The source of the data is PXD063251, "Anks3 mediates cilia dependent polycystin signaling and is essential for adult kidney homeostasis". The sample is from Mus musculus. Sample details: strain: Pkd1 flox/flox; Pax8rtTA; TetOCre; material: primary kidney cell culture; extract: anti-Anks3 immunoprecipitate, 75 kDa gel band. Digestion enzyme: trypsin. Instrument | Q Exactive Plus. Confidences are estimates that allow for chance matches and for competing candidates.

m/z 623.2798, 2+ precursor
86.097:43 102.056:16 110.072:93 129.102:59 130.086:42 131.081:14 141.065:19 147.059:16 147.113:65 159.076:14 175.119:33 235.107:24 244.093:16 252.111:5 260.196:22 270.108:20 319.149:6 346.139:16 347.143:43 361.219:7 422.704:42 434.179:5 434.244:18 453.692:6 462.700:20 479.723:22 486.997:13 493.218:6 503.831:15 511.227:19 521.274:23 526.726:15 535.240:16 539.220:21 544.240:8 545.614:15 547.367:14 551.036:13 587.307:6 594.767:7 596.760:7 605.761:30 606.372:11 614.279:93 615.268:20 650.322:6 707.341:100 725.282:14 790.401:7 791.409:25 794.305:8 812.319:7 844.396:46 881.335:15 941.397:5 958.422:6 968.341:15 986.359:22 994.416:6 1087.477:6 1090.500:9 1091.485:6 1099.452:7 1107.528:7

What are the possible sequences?
GTENHGESC[Propionamide]LK
Conf.: 0.90
Alternatives: -

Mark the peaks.
86.097 -> immonium L/I, 102.056 -> immonium E, 110.072 -> immonium H, 129.102 -> y1-H2O, 130.086 -> y1-NH3, 131.081 -> a2, 141.065 -> b2-H2O, 147.113 -> y1, 159.076 -> b2, 244.093 -> internal EN, 252.111 -> internal NH, 260.196 -> y2, 270.108 -> b3-H2O, 422.704 -> y7²⁺, 434.244 -> y3, 479.723 -> y8²⁺, 511.227 -> a5, 521.274 -> y4, 535.240 -> y9-H2O²⁺, 539.220 -> b5, 544.240 -> y9²⁺, 594.767 -> y10²⁺, 614.279 -> p-H2O²⁺, 650.322 -> y5, 707.341 -> y6, 725.282 -> b7, 794.305 -> b8-H2O, 812.319 -> b8, 844.396 -> y7, 941.397 -> y8-NH3, 958.422 -> y8, 968.341 -> b9-H2O, 986.359 -> b9, 1087.477 -> y9, 1099.452 -> b10